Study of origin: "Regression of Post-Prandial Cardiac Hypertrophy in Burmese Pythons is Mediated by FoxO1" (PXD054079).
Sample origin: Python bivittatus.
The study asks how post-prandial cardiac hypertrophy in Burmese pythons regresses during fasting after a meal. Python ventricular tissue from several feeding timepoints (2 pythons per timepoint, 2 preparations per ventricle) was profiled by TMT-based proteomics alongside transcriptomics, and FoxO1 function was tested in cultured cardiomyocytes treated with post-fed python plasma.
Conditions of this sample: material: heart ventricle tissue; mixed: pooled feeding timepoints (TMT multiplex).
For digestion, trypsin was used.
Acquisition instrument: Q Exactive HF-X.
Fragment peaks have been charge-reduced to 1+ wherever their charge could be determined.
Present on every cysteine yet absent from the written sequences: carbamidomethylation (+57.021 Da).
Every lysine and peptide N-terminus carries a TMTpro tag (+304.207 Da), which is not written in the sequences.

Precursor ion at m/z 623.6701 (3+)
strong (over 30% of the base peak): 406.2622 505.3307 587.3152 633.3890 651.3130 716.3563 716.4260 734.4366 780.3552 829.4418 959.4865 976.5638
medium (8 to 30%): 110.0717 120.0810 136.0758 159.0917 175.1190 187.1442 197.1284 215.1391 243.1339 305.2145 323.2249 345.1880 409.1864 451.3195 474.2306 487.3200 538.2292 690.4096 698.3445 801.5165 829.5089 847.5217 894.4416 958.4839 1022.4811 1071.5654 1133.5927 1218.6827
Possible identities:
1. TVQTLEIELESM[Oxidation]R 0.99
Mods: oxidation on M12; Molecular formula: C73[13C]7H138N18[15N]2O28S; Theoretical neutral mass: 1867.9886 Da; Precursor error: -0.1 ppm; Cleavages seen: 11 of 12; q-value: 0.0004; Species: Python bivittatus; Precursor neutral mass: 1867.988 Da; Residues the ladder does not order: S11-M12
Identified fragments: 175.1190 = y_1+, 187.1442 = TL-CO internal, 197.1284 = TL-H2O internal, 215.1391 = TL internal, 243.1339 = LE internal, 305.2145 = tag ion, 345.1880 = y_3-CH4SO+, 406.2622 = b_1+, 409.1864 = y_3+, 474.2306 = y_4-CH4SO+, 487.3200 = b_2-H2O+, 505.3307 = b_2+, 538.2292 = y_4+, 587.3152 = y_5-CH4SO+, 633.3890 = b_3+, 651.3130 = y_5+, 716.3563 = y_6-CH4SO+, 716.4260 = b_4-H2O+, 734.4366 = b_4+, 780.3552 = y_6+, 829.4418 = y_7-CH4SO+, 829.5089 = b_5-H2O+, 847.5217 = b_5+, 958.4839 = y_8-CH4SO+, 976.5638 = b_6+, 1022.4811 = y_8+, 1071.5654 = y_9-CH4SO+, 1218.6827 = b_8+